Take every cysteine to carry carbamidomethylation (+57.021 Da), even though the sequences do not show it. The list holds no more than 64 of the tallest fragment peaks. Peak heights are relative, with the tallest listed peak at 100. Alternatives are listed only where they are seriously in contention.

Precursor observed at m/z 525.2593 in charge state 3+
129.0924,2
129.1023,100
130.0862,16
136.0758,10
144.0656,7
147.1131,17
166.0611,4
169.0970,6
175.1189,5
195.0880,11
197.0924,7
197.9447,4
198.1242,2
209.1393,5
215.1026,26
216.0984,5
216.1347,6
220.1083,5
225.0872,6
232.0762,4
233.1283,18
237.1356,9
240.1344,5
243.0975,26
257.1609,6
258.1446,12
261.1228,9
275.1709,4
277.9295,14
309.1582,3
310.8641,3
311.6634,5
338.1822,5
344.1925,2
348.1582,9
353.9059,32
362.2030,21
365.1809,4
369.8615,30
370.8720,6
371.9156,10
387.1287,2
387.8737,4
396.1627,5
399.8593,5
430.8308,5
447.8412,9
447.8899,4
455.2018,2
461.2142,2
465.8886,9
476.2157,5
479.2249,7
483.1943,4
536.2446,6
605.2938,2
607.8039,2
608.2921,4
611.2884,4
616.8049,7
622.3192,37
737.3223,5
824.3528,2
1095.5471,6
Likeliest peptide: [Acetyl]-AEVHGSNSKPYSQK
Reliability: highly likely, 85%
PTMs: acetylation on the N-terminus; Formula: C67H104N20O24; Mass error: +1.8 ppm; Intensity explained: 56%
Matched peaks: 129.10 is y1-H2O, 130.09 is y1-NH3, 136.08 is immonium Y, 147.11 is y1, 215.10 is a2, 225.09 is b2-H2O, 243.10 is b2, 257.16 is y2-H2O, 258.14 is y2-NH3, 275.17 is y2, 311.66 is y5^2+, 344.19 is y3-H2O, 348.16 is int PYS, 362.20 is y3, 396.16 is int HGSN, 461.21 is b4-H2O, 476.22 is int PYSQ, 479.22 is b4, 536.24 is b5, 605.29 is y5-NH3, 607.80 is y11-H2O^2+, 608.29 is y11-NH3^2+, 616.80 is y11^2+, 622.32 is y5, 737.32 is b7, 824.35 is b8, 1095.55 is y10

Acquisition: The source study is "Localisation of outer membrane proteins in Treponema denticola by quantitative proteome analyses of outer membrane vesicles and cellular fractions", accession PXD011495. Derived from Treponema denticola ATCC 35405. Digestion was done with trypsin. Recorded with HCD fragmentation (instrument: Q Exactive).